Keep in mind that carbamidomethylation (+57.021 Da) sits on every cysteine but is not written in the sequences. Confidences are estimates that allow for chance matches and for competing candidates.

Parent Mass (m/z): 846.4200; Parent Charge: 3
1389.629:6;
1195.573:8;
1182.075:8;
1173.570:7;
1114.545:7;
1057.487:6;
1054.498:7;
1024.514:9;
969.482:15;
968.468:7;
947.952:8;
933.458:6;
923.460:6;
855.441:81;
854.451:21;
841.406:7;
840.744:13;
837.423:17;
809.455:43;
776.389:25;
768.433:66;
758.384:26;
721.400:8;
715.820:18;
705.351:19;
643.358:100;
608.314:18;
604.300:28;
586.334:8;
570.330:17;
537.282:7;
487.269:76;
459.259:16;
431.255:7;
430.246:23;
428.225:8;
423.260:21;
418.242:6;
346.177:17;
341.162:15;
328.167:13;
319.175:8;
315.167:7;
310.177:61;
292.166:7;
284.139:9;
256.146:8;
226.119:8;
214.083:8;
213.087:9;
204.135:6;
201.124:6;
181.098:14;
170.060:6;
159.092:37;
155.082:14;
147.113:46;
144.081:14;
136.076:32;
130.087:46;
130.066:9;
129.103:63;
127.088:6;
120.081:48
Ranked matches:
* (ac)-LRNNYAPPRGDLCNPNGVGPWK (90%)
Mods: acetylation on the N-terminus
Formula: C111H169N35O32S
Monoisotopic mass: 2536.2394 Da
Precursor mass error: -0.5 ppm
Matched intensity: 41%
Backbone bonds with an ion: 6 of 21
Protein: Phenylethanolamine N-methyltransferase (PNMT, P11086)
Residues: 36-57
Species: Homo sapiens
Measured neutral mass: 2536.238 Da
Stretches of unproven order: L1-N14, P15-N16, P20-W21
Labelled peaks:
1389.629:6 = none;
1195.573:8 = none;
1182.075:8 = none;
1173.570:7 = none;
1114.545:7 = none;
1057.487:6 = none;
1054.498:7 = b(19)^2;
1024.514:9 = none;
969.482:15 = none;
968.468:7 = none;
947.952:8 = b(16)^2;
933.458:6 = none;
923.460:6 = none;
855.441:81 = none;
854.451:21 = y(8);
841.406:7 = none;
840.744:13 = parent-NH3^3;
837.423:17 = y(8)-NH3;
809.455:43 = none;
776.389:25 = b(13)-H2O^2;
768.433:66 = none;
758.384:26 = none;
721.400:8 = none;
715.820:18 = none;
705.351:19 = none;
643.358:100 = y(6);
608.314:18 = none;
604.300:28 = none;
586.334:8 = y(5);
570.330:17 = none;
537.282:7 = none;
487.269:76 = y(4);
459.259:16 = none;
431.255:7 = none;
430.246:23 = y(3);
428.225:8 = none;
423.260:21 = none;
418.242:6 = none;
346.177:17 = none;
341.162:15 = int GPW;
328.167:13 = none;
319.175:8 = none;
315.167:7 = none;
310.177:61 = none;
292.166:7 = none;
284.139:9 = none;
256.146:8 = none;
226.119:8 = none;
214.083:8 = none;
213.087:9 = none;
204.135:6 = none;
201.124:6 = none;
181.098:14 = none;
170.060:6 = none;
159.092:37 = imm W;
155.082:14 = none;
147.113:46 = y(1);
144.081:14 = none;
136.076:32 = imm Y;
130.087:46 = y(1)-NH3;
130.066:9 = none;
129.103:63 = y(1)-H2O;
127.088:6 = none;
120.081:48 = none

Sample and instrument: This sample is of Homo sapiens origin. Method used for fragmentation: HCD.